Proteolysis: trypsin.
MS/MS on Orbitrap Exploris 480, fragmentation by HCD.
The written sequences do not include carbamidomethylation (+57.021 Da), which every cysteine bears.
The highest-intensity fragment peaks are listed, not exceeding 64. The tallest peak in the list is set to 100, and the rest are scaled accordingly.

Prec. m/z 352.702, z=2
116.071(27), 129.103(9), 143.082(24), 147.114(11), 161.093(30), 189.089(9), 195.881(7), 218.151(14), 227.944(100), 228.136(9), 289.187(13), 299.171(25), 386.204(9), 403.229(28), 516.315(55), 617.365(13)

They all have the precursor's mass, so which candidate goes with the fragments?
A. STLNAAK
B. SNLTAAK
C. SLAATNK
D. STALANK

STLNAAK, labeled A. Tally of matched b and y ions: 7 for A, 4 for B, 2 for C and 4 for D.

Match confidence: confident
Fragment matches:
147.114,y1 +K
218.151,y2 +A
289.187,y3 +A
403.229,y4 +N
516.315,y5 +L
617.365,y6 +T
189.089,b2 +ST
129.103,y1-H2O
386.204,y4-NH3
161.093,a2
143.082,internal AA
228.136,internal LN
299.171,internal LNA